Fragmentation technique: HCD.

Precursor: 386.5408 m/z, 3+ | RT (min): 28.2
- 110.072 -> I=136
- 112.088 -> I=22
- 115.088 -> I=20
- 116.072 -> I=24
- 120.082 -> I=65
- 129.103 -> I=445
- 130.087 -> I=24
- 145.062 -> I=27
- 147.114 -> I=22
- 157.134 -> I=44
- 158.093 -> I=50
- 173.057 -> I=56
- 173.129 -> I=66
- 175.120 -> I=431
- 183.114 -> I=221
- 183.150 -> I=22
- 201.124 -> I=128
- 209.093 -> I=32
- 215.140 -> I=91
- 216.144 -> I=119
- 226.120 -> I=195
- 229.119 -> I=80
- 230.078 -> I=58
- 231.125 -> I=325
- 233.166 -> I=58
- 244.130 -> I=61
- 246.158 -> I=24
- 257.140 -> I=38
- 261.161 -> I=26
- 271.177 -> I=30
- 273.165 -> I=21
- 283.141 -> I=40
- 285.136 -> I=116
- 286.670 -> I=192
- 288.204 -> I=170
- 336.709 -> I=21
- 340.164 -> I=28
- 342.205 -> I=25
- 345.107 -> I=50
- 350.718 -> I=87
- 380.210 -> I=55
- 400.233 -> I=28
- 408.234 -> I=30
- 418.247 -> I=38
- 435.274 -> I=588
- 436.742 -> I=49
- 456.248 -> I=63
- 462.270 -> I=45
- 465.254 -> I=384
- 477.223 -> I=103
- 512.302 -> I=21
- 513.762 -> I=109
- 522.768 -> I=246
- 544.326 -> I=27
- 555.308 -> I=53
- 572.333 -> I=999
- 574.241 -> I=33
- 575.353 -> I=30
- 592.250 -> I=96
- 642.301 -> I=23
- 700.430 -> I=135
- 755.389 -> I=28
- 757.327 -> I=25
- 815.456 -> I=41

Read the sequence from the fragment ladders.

The precursor ion (m/z 386.5408, charge 3+) has a neutral mass of 1156.601 Da.

y series (read from the C-terminus; start 19.018, water plus a proton):
y1 175.120: +156.102 = R
y2 288.204: +113.084 = L/I
y3 435.274: +147.070 = F
y4 572.333: +137.059 = H
y5 700.430: +128.097 = K
y6 815.456: +115.026 = a mass that would fit D
Gap from the last y ion to MH+: 342.15 = residues not identified by this step

Reading, N- to C-terminus: [gap 342.15][gap 115.026]KHFLR (unresolved stretches are given as masses). Mass does not tell L from I, so L stands for either.

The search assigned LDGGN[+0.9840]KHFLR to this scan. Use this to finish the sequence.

342.15 Da is LDGG, whose residues add up to 342.154.
115.026 Da is N[+0.9840], whose residues add up to 115.027.
Whole peptide: calculated 1156.599 Da, measured 1156.601.

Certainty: 99%
Peak annotations: 572.333 is y4; 435.274 is y3; 175.120 is y1; 465.254 is y8(2+); 522.768 is y9(2+); 286.670 is y4(2+); 288.204 is y2; 110.072 is imm. H; 700.430 is y5; 201.124 is a2; 285.136 is b6-NH3(2+); 513.762 is y9-H2O(2+); 350.718 is y5(2+); 229.119 is b2; 120.082 is imm. F; 244.130 is int. N[+0.9840]K; 233.166 is int. FL-CO; 230.078 is int. DGG; 173.057 is int. DG; 555.308 is y4-NH3; 158.093 is y1-NH3; 345.107 is int. DGGN[+0.9840]; 436.742 is y7(2+); 815.456 is y6; 418.247 is y3-NH3; 408.234 is y6(2+); 271.177 is y2-NH3; 145.062 is int. DG-CO; 261.161 is int. FL; 342.205 is y5-NH3(2+); 112.088 is imm. R-NH3